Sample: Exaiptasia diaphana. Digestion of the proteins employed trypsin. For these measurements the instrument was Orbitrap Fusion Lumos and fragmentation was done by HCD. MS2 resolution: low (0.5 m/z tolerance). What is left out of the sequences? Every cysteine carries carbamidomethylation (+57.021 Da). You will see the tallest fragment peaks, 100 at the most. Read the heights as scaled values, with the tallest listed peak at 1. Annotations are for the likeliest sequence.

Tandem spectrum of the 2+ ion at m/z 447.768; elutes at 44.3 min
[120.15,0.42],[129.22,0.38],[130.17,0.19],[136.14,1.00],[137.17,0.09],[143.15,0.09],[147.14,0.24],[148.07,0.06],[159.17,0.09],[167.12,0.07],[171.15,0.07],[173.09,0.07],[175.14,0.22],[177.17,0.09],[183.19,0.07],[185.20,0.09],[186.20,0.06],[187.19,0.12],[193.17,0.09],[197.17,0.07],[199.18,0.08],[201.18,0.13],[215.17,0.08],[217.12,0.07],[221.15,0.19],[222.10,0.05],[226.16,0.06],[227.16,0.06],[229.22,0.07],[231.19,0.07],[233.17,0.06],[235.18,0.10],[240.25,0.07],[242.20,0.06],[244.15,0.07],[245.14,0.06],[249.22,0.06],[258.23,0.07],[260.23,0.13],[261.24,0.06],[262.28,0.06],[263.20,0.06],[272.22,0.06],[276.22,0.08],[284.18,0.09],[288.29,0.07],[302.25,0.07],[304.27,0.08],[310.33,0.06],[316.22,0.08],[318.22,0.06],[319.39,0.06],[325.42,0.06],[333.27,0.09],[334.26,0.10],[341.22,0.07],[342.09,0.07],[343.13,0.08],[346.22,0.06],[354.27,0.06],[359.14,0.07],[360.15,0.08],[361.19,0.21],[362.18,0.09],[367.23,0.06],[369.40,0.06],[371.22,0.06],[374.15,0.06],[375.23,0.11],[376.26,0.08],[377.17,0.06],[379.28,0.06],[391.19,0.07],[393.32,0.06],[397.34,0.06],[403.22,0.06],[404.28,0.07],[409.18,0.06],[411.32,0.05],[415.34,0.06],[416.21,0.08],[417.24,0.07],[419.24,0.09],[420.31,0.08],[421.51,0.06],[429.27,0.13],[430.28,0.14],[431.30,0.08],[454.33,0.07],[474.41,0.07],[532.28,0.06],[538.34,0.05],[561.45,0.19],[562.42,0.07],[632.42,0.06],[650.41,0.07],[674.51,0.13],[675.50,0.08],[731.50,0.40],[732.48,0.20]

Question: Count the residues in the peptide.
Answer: Its length is 8 residues.

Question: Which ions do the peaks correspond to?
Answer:
- y1, 147.14
- y2, 260.23
- y3, 361.19
- y4, 474.41
- y5, 561.45
- y6, 674.51
- y7, 731.50
- b2, 221.15
- b3, 334.26
- y1-H2O, 129.22
- y2-H2O, 242.20
- b3-H2O, 316.22
- b4-H2O, 403.22
- a2, 193.17
- y5 iso1, 562.42
- y7 iso1, 732.48

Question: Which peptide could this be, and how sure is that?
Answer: YGLSLTLK (very strong, 99%)

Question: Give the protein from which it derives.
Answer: Protein diaphanous homolog 2-like (A0A913YE90), residues 208 to 215 (other genes whose proteins hold it: 5).

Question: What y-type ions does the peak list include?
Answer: y1, y2, y3, y4, y5, y6 and y7.

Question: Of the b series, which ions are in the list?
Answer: b2 and b3.

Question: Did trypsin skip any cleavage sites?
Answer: Count: 0.